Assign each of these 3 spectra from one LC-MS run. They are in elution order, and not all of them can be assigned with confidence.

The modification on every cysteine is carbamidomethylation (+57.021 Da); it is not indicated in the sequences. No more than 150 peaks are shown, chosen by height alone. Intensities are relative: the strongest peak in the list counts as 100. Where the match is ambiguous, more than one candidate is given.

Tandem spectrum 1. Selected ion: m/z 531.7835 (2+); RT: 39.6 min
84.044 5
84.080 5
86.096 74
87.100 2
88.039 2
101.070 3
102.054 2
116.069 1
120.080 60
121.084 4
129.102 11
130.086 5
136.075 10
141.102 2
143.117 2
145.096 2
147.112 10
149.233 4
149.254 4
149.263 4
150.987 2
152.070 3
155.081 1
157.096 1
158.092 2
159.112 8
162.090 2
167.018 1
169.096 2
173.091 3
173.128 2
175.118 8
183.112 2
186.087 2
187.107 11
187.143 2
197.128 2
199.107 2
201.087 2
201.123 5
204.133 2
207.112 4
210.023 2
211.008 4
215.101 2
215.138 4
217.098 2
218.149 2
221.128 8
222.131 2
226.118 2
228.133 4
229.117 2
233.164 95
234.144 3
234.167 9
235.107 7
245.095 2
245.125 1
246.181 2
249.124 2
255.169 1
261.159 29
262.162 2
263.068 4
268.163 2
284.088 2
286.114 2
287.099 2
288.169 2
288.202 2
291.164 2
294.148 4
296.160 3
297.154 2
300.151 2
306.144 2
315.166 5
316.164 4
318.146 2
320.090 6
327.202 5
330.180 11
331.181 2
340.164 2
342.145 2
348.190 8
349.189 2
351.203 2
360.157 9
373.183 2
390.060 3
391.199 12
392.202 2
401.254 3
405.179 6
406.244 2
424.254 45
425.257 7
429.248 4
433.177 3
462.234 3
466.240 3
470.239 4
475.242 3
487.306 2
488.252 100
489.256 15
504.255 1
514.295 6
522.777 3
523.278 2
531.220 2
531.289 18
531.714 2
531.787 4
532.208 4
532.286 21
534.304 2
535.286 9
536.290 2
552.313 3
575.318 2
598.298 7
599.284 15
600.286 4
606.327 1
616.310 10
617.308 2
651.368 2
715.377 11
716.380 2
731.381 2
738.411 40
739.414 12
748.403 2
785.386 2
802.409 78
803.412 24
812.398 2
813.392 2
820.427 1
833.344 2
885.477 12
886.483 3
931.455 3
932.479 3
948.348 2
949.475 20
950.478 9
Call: IFSVQPPM[+15.9949]K, 0.99
Peak labels:
- 84.04: imm. Q-NH3
- 84.08: imm. K-NH3
- 86.10: imm. L/I
- 87.10: imm. L/I isotope
- 101.07: imm. Q
- 120.08: imm. F
- 121.08: imm. F isotope
- 129.10: y1-H2O
- 130.09: y1-NH3
- 147.11: y1
- 159.11: int SV-CO
- 169.10: int SV-H2O
- 187.11: int SV
- 207.11: int FS-CO
- 217.10: int PM[+15.9949]-CO
- 226.12: int QP
- 228.13: int VQ
- 233.16: a2
- 234.17: a2 isotope
- 235.11: int FS
- 245.10: int PM[+15.9949]
- 261.16: b2
- 262.16: b2 isotope
- 294.15: y2
- 297.15: int SVQ-H2O
- 315.17: int SVQ
- 327.20: y3-CH4SO
- 330.18: b3-H2O
- 331.18: b3-H2O isotope
- 342.15: int PPM[+15.9949]
- 348.19: b3
- 391.20: y3
- 392.20: y3 isotope
- 424.25: y4-CH4SO
- 425.26: y4-CH4SO isotope
- 429.25: b4-H2O
- 462.23: int FSVQ
- 466.24: y8-H2O 2+
- 470.24: y4-H2O
- 475.24: y8 2+
- 488.25: y4
- 489.26: y4 isotope
- 522.78: precursor-H2O 2+
- 523.28: precursor-H2O 2+ isotope
- 531.79: precursor 2+
- 552.31: y5-CH4SO
- 575.32: b5
- 599.28: y5-NH3
- 600.29: y5-NH3 isotope
- 616.31: y5
- 617.31: y5 isotope
- 715.38: y6
- 716.38: y6 isotope
- 738.41: y7-CH4SO
- 739.41: y7-CH4SO isotope
- 785.39: y7-NH3
- 802.41: y7
- 803.41: y7 isotope
- 885.48: y8-CH4SO
- 886.48: y8-CH4SO isotope
- 949.48: y8
- 950.48: y8 isotope

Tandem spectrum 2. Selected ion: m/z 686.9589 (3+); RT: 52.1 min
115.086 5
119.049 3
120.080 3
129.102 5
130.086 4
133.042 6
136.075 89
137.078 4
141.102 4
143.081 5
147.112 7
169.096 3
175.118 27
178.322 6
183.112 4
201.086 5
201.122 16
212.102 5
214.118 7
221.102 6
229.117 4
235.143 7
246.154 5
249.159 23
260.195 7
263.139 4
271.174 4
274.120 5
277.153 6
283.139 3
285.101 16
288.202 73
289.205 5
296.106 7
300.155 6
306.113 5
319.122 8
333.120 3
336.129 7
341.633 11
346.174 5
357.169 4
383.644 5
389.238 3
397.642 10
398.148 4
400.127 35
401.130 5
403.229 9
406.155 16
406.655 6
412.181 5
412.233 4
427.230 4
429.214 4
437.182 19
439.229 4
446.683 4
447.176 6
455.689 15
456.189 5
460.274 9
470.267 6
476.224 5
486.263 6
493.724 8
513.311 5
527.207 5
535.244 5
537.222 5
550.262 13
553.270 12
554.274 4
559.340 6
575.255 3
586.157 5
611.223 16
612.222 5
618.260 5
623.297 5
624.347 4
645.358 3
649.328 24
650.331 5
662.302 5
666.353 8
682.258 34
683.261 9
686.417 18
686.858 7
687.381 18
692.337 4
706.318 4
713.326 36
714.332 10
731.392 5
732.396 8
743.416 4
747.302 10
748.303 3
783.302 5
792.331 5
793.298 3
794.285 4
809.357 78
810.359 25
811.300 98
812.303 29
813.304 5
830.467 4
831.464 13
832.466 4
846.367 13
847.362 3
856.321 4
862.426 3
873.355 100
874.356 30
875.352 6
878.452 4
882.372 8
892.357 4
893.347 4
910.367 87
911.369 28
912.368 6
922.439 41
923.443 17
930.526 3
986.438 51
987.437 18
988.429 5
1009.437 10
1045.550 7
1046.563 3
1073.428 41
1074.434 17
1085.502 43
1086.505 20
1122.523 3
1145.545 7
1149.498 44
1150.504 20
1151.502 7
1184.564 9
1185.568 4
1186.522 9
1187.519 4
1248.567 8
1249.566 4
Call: M[+15.9949]HDPNAEVYICYM[+15.9949]DIR, 0.98
Peak labels:
- 133.04: imm. C(cam)
- 136.08: imm. Y
- 137.08: imm. Y isotope
- 175.12: y1
- 201.09: int AE
- 201.12: int EV-CO
- 212.10: int PN
- 221.10: b2-CH4SO
- 229.12: int EV
- 235.14: int VY-CO
- 249.16: int YI-CO
- 263.14: int VY
- 271.17: y2-NH3
- 274.12: int IC
- 277.15: int YI
- 283.14: int PNA
- 285.10: b2
- 288.20: y2
- 289.21: y2 isotope
- 300.16: int AEV
- 306.11: b5 2+
- 333.12: b6-NH3 2+
- 336.13: b3-CH4SO
- 341.63: b6 2+
- 357.17: y5 2+
- 397.64: b7-NH3 2+
- 398.15: b7-NH3 2+ isotope
- 400.13: b3
- 401.13: b3 isotope
- 403.23: y3
- 406.16: b7 2+
- 406.66: b7 2+ isotope
- 412.18: int PNAE
- 437.18: y6 2+
- 446.68: b8-H2O 2+
- 447.18: b8-NH3 2+
- 455.69: b8 2+
- 456.19: b8 2+ isotope
- 486.26: y4-CH4SO
- 493.72: y7 2+
- 537.22: b9 2+
- 550.26: y4
- 575.26: y8 2+
- 586.16: int CYM[+15.9949]D
- 611.22: b5
- 612.22: b5 isotope
- 618.26: b6-CH4SO
- 649.33: y5-CH4SO
- 650.33: y5-CH4SO isotope
- 682.26: b6
- 683.26: b6 isotope
- 713.33: y5
- 714.33: y5 isotope
- 747.30: b7-CH4SO
- 748.30: b7-CH4SO isotope
- 783.30: a7
- 793.30: b7-H2O
- 809.36: y6-CH4SO
- 810.36: y6-CH4SO isotope
- 811.30: b7
- 812.30: b7 isotope
- 813.30: b7 2nd isotope
- 846.37: b8-CH4SO
- 856.32: y6-NH3
- 873.36: y6
- 874.36: y6 isotope
- 875.35: y6 2nd isotope
- 882.37: a8
- 892.36: b8-H2O
- 893.35: b8-NH3
- 910.37: b8
- 911.37: b8 isotope
- 912.37: b8 2nd isotope
- 922.44: y7-CH4SO
- 923.44: y7-CH4SO isotope
- 986.44: y7
- 987.44: y7 isotope
- 1009.44: b9-CH4SO
- 1073.43: b9
- 1074.43: b9 isotope
- 1085.50: y8-CH4SO
- 1086.51: y8-CH4SO isotope
- 1122.52: b10-CH4SO
- 1149.50: y8
- 1150.50: y8 isotope
- 1151.50: y8 2nd isotope
- 1186.52: b10
- 1187.52: b10 isotope
- 1248.57: y9
- 1249.57: y9 isotope

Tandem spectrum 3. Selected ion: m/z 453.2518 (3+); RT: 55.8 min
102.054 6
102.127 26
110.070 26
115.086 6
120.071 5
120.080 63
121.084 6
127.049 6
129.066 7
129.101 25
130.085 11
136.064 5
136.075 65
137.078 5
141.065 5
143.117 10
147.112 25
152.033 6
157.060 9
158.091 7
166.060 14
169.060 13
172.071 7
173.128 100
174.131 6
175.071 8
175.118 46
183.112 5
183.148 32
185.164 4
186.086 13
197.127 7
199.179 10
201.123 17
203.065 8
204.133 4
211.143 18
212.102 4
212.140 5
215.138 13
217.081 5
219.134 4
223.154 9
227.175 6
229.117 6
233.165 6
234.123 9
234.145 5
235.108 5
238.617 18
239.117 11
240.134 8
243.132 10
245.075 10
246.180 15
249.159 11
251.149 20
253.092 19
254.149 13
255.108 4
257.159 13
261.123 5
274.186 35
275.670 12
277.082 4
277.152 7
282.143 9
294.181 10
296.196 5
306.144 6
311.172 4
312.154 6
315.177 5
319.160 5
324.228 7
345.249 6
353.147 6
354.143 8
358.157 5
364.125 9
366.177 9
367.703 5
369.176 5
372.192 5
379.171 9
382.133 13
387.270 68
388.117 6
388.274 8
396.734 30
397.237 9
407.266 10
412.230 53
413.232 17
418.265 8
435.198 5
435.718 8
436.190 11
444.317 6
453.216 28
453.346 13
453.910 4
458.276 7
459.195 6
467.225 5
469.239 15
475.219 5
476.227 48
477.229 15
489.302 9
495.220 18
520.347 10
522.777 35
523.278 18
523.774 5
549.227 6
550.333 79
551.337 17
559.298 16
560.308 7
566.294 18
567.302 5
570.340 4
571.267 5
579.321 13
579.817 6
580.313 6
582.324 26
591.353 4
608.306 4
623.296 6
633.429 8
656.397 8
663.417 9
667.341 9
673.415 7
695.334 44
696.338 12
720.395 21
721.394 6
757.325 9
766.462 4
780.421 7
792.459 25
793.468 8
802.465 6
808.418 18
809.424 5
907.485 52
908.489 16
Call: SILHDEIYLVR, 0.50; alternatively SIIHDEIYLVR, 0.50
Leucine and isoleucine cannot be told apart here.
Peak labels under the best match:
- 102.05: imm. E
- 110.07: imm. H
- 136.08: imm. Y
- 137.08: imm. Y isotope
- 158.09: y1-NH3
- 173.13: a2
- 174.13: a2 isotope
- 175.12: y1
- 183.11: b2-H2O
- 199.18: int IL-CO
- 201.12: b2
- 215.14: int EI-CO
- 217.08: int DE-CO
- 223.15: int LH-CO
- 227.18: int IL
- 243.13: int EI
- 245.08: int DE
- 249.16: int IY-CO
- 251.15: int LH
- 253.09: int HD
- 257.16: y2-NH3
- 274.19: y2
- 275.67: y4 2+
- 277.15: int IY
- 296.20: b3-H2O
- 364.13: int HDE-H2O
- 366.18: int LHD
- 382.13: int HDE
- 387.27: y3
- 388.27: y3 isotope
- 396.73: y6 2+
- 397.24: y6 2+ isotope
- 489.30: int IYLV
- 495.22: int LHDE
- 522.78: y8 2+
- 523.28: y8 2+ isotope
- 550.33: y4
- 551.34: y4 isotope
- 566.29: b5
- 567.30: b5 isotope
- 579.32: y9 2+
- 663.42: y5
- 667.34: a6
- 695.33: b6
- 696.34: b6 isotope
- 780.42: a7
- 792.46: y6
- 793.47: y6 isotope
- 808.42: b7
- 809.42: b7 isotope
- 907.49: y7
- 908.49: y7 isotope

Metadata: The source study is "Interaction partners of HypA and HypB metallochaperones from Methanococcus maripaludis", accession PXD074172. Species sampled: Methanococcus maripaludis. Conditions of this sample: material: Strep-Tactin affinity-purified protein complexes. The proteins were cleaved with trypsin. Instrument used: Orbitrap Fusion Lumos.